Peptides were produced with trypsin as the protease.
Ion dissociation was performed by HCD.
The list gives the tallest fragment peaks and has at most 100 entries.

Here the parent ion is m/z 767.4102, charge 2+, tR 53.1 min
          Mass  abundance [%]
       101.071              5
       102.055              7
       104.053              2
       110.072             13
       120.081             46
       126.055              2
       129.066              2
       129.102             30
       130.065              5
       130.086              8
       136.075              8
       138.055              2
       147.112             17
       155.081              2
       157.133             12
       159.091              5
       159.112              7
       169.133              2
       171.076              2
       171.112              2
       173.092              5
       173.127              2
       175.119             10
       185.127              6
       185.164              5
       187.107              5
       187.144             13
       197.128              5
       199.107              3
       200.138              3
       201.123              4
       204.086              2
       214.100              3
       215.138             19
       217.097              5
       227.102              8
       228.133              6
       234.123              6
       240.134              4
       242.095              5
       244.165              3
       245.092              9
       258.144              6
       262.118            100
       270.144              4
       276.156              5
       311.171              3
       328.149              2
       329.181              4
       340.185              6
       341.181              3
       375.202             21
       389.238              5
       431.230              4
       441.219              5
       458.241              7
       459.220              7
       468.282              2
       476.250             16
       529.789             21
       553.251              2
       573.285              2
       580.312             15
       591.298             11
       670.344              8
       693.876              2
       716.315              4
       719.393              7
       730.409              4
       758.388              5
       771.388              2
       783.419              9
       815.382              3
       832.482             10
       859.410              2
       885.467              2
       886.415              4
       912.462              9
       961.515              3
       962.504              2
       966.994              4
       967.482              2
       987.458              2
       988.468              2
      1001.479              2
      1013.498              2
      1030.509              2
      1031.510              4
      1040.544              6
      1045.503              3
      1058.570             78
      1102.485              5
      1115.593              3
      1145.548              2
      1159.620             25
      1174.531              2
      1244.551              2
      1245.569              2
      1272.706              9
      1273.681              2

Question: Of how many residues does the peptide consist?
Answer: Its length is 13 residues.

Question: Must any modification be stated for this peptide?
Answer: None.

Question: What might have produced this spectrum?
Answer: FNITPEIKSDIEK
Est. probability: 0.99
Other contenders: none in contention

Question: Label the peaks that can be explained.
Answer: 262.118 b2, 1058.570 y9, 120.081 imm. F, 129.102 y1-18, 1159.620 y10, 529.789 y9^2, 375.202 b3, 215.138 IT internal, 147.112 y1, 476.250 b4, 580.312 y10^2, 187.144 IT-28 internal, 591.298 y5, 832.482 y7, 245.092 b2-17, 1272.706 y11, 130.086 y1-17, 227.102 PE internal, 670.344 PEIKSD internal, 719.393 y6, 458.241 b4-18, 459.220 b4-17, 102.055 imm. E, 228.133 NI internal, 234.123 a2, 258.144 y2-18, 340.185 PEI internal, 389.238 y3, 276.156 y2, 197.128 IT-18 internal, 329.181 NIT internal, 199.107 TP internal, 311.171 NIT-18 internal, 961.515 y8, 200.138 NI-28 internal, 171.112 TP-28 internal, 328.149 TPE internal, 693.876 y12^2, 468.282 PEIK internal

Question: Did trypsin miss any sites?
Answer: n = 1; after K8.

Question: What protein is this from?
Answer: Carnitine O-acetyltransferase (CRAT, P43155), residues 383 to 395.

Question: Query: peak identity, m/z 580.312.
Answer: The ion y10^2 accounts for m/z 580.312: the last 10 residues (TPEIKSDIEK), charge 2+.

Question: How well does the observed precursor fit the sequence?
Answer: We calculate m/z 767.4116, so the error is -1.8 ppm.